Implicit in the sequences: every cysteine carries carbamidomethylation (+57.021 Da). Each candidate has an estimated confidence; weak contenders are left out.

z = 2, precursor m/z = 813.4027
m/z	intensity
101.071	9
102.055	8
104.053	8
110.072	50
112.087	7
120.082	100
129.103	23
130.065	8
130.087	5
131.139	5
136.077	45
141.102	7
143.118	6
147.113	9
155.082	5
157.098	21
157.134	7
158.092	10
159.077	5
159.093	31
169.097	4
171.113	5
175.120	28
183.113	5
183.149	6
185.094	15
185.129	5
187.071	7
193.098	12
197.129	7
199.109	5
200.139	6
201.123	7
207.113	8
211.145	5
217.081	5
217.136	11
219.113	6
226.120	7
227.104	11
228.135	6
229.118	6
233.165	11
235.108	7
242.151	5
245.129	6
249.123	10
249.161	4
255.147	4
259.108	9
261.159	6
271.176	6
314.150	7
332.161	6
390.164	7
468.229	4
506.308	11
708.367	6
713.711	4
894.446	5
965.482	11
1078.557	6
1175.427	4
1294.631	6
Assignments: 175.120: y1, 506.308: y4, 708.367: y6, 894.446: y7, 965.482: y8, 1078.557: y9, 1294.631: y11, 185.094: b2, 332.161: b3, 158.092: y1-NH3, 271.176: y2-NH3, 314.150: b3-H2O, 157.098: a2, 102.055: E immonium, 112.087: R-NH3 immonium, 120.082: F immonium, 159.093: W immonium
Leading candidate: SPFSEIAWSDAFLR - 0.99
Precursor mass error: +1.4 ppm
Matched intensity: 41%

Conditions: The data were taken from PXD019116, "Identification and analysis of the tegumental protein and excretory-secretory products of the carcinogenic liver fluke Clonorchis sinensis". The study's record names Rattus norvegicus and Clonorchis sinensis. Sample conditions: time: adult stage. Digestion of the proteins employed trypsin. Instrument for these spectra: LTQ Orbitrap Elite.